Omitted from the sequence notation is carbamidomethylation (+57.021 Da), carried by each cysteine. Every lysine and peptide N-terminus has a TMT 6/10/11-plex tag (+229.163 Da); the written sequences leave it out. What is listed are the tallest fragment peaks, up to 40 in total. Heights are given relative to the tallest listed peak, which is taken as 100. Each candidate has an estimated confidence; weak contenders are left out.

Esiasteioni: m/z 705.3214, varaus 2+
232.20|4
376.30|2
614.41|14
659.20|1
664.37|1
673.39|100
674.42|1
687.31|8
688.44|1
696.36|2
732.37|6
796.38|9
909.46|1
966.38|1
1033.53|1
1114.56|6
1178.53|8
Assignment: M[Oxidation]SGCDLGPDGR (prob. 0.99)
Calculated monoisotopic mass: 1408.6278 Da; Explained intensity: 25%; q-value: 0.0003; Neutral mass: 1408.628 Da; Order not shown by the fragments: S2-D5, P8-D9, G10-R11
Annotation: 232.20 [y2], 614.41 [y6], 696.36 [precursor-H2O++], 796.38 [b5], 909.46 [b6], 966.38 [b7], 1033.53 [y10], 1178.53 [b9]

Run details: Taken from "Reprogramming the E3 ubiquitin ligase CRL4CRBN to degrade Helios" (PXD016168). Biological source: Homo sapiens. Sample details: run type: fraction series; strain: Jurkat; material: cells; health: T-cell acute lymphoblastic leukemia cell line; time: 4 hours; tmt channels: vehicle (DMSO) x3, ALV1 1 µM, ALV2 1 µM; fraction: 22. Enzymatic digestion was performed using trypsin. Mass spectrometer Orbitrap Fusion Lumos, fragmentation CID. Fragments were measured at unit resolution, so match them within 0.5 m/z.